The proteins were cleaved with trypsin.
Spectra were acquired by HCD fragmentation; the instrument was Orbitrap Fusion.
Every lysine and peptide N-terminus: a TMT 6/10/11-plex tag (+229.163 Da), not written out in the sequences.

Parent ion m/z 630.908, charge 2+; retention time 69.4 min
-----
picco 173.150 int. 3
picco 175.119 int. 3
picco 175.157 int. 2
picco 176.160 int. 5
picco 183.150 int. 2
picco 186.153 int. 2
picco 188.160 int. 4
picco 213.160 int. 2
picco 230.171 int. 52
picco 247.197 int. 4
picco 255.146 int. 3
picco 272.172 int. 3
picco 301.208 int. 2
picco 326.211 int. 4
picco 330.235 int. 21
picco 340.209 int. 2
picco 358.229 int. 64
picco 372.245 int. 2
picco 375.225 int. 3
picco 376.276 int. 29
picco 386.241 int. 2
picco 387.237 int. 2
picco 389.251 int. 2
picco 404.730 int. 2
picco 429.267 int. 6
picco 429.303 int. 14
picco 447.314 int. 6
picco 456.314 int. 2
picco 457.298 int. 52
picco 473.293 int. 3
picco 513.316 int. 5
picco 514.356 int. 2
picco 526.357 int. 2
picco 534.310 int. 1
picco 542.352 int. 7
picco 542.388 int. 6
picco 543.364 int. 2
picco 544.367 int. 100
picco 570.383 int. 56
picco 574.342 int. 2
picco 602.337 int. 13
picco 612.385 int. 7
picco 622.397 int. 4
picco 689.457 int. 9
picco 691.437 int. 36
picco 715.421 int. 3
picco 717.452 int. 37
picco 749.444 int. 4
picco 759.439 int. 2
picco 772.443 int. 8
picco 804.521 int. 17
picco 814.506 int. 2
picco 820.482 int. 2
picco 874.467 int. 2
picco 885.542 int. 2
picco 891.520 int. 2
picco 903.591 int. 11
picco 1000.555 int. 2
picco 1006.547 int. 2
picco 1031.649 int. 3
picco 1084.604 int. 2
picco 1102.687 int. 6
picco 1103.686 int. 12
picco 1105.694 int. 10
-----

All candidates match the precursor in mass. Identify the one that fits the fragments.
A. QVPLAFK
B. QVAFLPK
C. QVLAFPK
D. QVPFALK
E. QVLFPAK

E, that is, QVLFPAK. Number of matched b and y ions: 6 for A, 6 for B, 8 for C, 7 for D and 12 for E.

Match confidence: high
Identified fragments:
ion	m/z
y3+	544.367
b1+	358.229
b3+	570.383
intact tag	230.171
b2+	457.298
b4+	717.452
y4+	691.437
y1+	376.276
a1+	330.235
y5+	804.521
a2+	429.303
y6+	903.591
a4+	689.457
y2+	447.314
a3+	542.388
precursor-NH3++	622.397
b6+	885.542
VL internal	213.160
b5+	814.506
y3-H2O+	526.357
Probably mixed in: AATEIGIDAAHVQLPR (3+), giving y1+ 175.119, y2+ 272.172, b2+ 372.245, b3+ 473.293, y4+ 513.316, b4+ 602.337, y5+ 612.385, b5+ 715.421, y6+ 749.444, b6+ 772.443, y7+ 820.482, y8+ 891.520, b8+ 1000.555, y9+ 1006.547